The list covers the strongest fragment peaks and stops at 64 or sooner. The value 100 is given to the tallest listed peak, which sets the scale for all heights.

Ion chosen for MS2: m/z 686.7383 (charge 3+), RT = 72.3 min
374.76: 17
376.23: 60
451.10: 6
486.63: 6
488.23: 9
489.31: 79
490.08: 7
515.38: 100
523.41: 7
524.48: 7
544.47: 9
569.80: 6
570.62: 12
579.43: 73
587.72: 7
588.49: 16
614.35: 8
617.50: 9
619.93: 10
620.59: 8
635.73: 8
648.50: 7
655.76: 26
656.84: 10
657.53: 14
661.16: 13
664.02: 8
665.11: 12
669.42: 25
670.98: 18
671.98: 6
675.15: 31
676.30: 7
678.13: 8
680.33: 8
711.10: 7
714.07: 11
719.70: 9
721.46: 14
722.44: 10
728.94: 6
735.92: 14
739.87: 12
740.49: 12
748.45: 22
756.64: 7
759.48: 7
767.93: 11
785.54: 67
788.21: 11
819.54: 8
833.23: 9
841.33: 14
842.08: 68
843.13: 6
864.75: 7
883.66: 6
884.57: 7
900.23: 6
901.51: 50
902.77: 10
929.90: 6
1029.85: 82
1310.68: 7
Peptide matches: {"TQAFQVLLQPLAC(cam)VLK(tmt)": "very high"}
PTMs: carbamidomethylation on C13 and a TMT 6/10/11-plex tag on K16; Molecular formula: C92[13C]4H161N22[15N]O24S; Bonds covered: 8 of 15; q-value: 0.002
Explained peaks:
374.76  y4 2+
376.23  y1
489.31  y2
515.38  b9 2+
579.43  y8 2+
588.49  y3
620.59  b11 2+
655.76  b12 2+
675.15  b6
676.30  b6 isotope
735.92  b13 2+
748.45  y4
785.54  b14 2+
819.54  y5
833.23  b15-H2O 2+
842.08  b15 2+
884.57  b8-NH3
901.51  b8
1029.85  y7
1310.68  b12

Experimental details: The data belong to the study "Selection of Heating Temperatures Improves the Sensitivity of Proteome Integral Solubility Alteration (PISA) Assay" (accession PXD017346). Organism of origin: Homo sapiens. The study evaluates how the choice of heating temperatures affects the sensitivity of the proteome integral solubility alteration (PISA) thermal shift assay. Human cell line lysate was treated with a ligand (here 10 mM NAD) or control, heated at selected temperatures (52 and 54 °C), and the soluble fractions were compared by TMT-based quantitative proteomics. Peptides were generated by digestion with trypsin. Tandem mass spectra were obtained on Orbitrap Fusion by means of CID fragmentation. Fragment masses are of low resolution, good to about 0.5 m/z.